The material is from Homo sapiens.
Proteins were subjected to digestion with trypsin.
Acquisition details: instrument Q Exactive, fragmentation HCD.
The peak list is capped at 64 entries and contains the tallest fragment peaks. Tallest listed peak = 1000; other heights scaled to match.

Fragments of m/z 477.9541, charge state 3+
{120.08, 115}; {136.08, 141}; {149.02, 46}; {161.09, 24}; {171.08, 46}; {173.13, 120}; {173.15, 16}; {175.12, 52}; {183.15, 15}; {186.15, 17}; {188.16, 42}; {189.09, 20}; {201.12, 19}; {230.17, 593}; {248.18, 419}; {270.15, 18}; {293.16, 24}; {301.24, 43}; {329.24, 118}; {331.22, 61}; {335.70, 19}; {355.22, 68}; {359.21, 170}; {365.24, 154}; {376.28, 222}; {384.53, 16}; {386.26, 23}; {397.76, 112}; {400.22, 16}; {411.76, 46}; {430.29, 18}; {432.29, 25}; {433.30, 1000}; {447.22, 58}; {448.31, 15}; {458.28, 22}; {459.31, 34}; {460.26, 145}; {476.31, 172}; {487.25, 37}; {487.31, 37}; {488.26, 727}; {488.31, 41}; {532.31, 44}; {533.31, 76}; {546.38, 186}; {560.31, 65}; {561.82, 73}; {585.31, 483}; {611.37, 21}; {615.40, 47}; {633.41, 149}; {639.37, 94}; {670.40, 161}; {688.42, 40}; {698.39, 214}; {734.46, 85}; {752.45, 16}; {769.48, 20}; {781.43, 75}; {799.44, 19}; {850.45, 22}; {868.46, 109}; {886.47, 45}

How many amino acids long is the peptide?
It has 9 residues.

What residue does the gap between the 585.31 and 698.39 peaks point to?
The separation is 113.08, consistent with leucine or isoleucine (L/I) at residue mass 113.08.

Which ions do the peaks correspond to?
{"161.09": "int. TS-CO", "171.08": "int. TS-H2O", "173.13": "int. SL-CO", "189.09": "int. TS", "201.12": "int. SL", "230.17": "cleaved tag", "331.22": "a1", "359.21": "b1", "376.28": "y1", "433.30": "y2", "460.26": "a2", "488.26": "b2", "546.38": "y3", "585.31": "b3", "615.40": "y4-H2O", "633.41": "y4", "670.40": "a4", "698.39": "b4", "734.46": "y5", "781.43": "b5-H2O", "799.44": "b5", "868.46": "b6-H2O", "886.47": "b6"}

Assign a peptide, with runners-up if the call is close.
[TMT6plex]-EEPITSLGK[TMT6plex] (confidence 0.99)